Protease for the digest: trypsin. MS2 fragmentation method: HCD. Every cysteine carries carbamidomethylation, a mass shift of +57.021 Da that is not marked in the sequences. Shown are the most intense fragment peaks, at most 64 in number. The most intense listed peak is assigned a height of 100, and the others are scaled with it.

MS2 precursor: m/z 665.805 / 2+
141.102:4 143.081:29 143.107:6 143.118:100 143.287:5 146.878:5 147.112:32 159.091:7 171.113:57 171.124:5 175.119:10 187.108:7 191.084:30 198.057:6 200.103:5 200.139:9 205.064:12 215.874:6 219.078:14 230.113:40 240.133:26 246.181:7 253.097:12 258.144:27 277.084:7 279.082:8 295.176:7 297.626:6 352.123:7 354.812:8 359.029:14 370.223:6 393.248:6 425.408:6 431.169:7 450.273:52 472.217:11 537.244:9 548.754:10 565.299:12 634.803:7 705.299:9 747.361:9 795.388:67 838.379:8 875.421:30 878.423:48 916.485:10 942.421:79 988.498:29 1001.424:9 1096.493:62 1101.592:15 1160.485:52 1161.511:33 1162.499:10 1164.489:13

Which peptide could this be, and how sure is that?
AVSMM(ox)ETDGFVK - 99%

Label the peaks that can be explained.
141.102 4 ?
143.081 29 ?
143.107 6 ?
143.118 100 a2
143.287 5 ?
146.878 5 ?
147.112 32 y1
159.091 7 ?
171.113 57 b2
171.124 5 ?
175.119 10 ?
187.108 7 int(VS)
191.084 30 int(SM-CO)
198.057 6 ?
200.103 5 ?
200.139 9 ?
205.064 12 ?
215.874 6 ?
219.078 14 int(SM)
230.113 40 ?
240.133 26 b3-H2O
246.181 7 y2
253.097 12 ?
258.144 27 b3
277.084 7 int(M(ox)E)
279.082 8 int(MM(ox))
295.176 7 ?
297.626 6 ?
352.123 7 ?
354.812 8 ?
359.029 14 ?
370.223 6 ?
393.248 6 y3
425.408 6 ?
431.169 7 ?
450.273 52 y4
472.217 11 ?
537.244 9 y9++
548.754 10 ?
565.299 12 y5
634.803 7 ?
705.299 9 ?
747.361 9 ?
795.388 67 y7
838.379 8 ?
875.421 30 ?
878.423 48 y8-CH4SO
916.485 10 ?
942.421 79 y8
988.498 29 ?
1001.424 9 ?
1096.493 62 y10-CH4SO
1101.592 15 ?
1160.485 52 y10
1161.511 33 ?
1162.499 10 ?
1164.489 13 ?

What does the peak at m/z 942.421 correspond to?
m/z 942.421 represents y8, namely the last 8 residues (METDGFVK), charge 1+.

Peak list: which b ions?
b2 and b3.